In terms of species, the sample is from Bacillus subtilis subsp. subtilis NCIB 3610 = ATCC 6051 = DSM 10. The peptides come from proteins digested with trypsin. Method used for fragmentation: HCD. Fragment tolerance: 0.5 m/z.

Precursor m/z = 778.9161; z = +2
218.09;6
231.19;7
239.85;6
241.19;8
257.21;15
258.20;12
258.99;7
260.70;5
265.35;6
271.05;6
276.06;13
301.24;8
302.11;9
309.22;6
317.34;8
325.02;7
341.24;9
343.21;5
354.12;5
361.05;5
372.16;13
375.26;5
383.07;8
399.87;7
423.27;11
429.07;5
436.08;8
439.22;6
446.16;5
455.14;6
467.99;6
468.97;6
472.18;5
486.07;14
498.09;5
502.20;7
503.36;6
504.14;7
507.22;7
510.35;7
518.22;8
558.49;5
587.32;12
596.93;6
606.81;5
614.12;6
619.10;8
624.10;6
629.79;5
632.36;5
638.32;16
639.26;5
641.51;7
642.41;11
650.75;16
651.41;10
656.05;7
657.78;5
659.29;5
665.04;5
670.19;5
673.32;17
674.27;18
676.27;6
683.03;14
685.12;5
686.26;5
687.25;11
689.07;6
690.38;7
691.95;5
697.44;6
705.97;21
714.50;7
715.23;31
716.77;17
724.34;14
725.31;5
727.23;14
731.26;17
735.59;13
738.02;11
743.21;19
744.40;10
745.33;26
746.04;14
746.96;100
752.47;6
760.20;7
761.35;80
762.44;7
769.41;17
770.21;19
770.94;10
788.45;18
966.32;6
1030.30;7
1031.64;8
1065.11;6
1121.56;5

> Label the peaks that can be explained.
{"y2": 218.09, "b2": 257.21, "b5-NH3": 510.35, "b6-H2O": 638.32, "y12^2+": 650.75, "y6": 651.41, "b13^2+ or y13-H2O^2+": 705.97, "y13^2+": 715.23, "b7-NH3": 752.47, "b7": 769.41, "p-H2O^2+": 770.21, "y7": 788.45, "b10": 1121.56}

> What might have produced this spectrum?
KKGNVEIHTNAM(+15.99)AK (0.99)

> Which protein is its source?
Dihydrolipoyl dehydrogenase (pdhD, P21880), residues 229 to 242.